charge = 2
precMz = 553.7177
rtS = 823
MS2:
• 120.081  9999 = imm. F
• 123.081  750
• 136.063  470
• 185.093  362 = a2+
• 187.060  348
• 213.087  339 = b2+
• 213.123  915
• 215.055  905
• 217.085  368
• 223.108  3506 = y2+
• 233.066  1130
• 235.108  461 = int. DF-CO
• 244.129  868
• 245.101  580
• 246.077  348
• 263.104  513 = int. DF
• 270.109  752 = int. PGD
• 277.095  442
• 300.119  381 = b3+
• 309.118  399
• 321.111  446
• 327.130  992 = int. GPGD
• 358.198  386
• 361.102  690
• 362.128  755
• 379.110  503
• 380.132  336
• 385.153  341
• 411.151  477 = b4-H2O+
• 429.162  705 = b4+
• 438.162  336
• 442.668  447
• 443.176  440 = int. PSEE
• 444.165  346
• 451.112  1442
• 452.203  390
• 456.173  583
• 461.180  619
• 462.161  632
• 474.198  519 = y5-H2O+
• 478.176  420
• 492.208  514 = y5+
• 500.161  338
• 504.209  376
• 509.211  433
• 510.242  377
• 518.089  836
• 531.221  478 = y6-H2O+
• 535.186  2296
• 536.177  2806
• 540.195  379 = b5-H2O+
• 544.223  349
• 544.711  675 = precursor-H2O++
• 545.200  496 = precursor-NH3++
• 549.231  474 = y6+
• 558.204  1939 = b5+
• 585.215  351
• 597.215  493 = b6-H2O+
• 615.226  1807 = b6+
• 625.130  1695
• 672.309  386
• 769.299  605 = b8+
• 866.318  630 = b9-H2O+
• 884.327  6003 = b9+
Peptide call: DPSEEGPGDFG - near certain
Formula: C46H63N11O21; Mass error: +0.8 ppm; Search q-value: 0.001; Protein match: DAP3-binding cell death enhancer 1 (DELE1, Q14154); Location: 186-196; Protein's organism: Homo sapiens; Precursor neutral mass: 1105.421 Da

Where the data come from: organism=Homo sapiens. The spectra come from peptides that were not subjected to protease digestion. Fragmented using HCD.